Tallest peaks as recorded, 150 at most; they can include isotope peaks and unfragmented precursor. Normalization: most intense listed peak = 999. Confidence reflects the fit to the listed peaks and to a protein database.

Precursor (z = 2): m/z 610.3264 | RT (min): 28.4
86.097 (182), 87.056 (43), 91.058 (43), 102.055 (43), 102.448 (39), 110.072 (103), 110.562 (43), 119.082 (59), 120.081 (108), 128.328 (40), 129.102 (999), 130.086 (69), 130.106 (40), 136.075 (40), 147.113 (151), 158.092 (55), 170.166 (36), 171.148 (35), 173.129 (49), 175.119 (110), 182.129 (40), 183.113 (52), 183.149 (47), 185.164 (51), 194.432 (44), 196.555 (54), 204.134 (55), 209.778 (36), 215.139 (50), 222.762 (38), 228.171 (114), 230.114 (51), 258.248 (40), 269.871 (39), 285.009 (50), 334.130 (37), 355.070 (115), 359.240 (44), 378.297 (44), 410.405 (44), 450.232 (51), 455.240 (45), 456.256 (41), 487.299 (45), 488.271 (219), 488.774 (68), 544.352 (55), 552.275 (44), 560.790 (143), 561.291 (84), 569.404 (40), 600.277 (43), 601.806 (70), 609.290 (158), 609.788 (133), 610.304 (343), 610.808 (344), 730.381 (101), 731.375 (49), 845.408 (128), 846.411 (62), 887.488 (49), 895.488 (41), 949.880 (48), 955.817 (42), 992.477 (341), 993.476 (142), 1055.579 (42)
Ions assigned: y1 (175.119) | y3 (359.240) | y4 (487.299) | y6 (730.381) | y7 (845.408) | y8 (992.477) | y9^2+ (560.790) | b2 (228.171) | y1-NH3 (158.092) | y9-NH3^2+ (552.275) | parent-NH3^2+ (601.806) | immonium L/I (86.097) | immonium N (87.056) | immonium E (102.055) | immonium F (120.081) | y9^2+ iso1 (561.291) | y7 iso1 (846.411) | y8 iso1 (993.476)
Candidate peptides:
#1 VKFDNEQAIR: 0.99
Modifications: none
Elemental formula: C53H86N16O17
Error: +2.1 ppm
Matched intensity: 29%
Cleavages seen: 7 of 9
From protein: Keratin 18b (LOC115584132, A0A671XAV3)
Order not fixed by the main ion series: N5-E6, A8-I9

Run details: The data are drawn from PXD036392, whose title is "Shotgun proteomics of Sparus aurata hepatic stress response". Species: Sparus aurata. Experimental condition: material: liver; trial: overcrowding; time: 54 days. Protease used: trypsin. The instrument in this experiment was Q Exactive.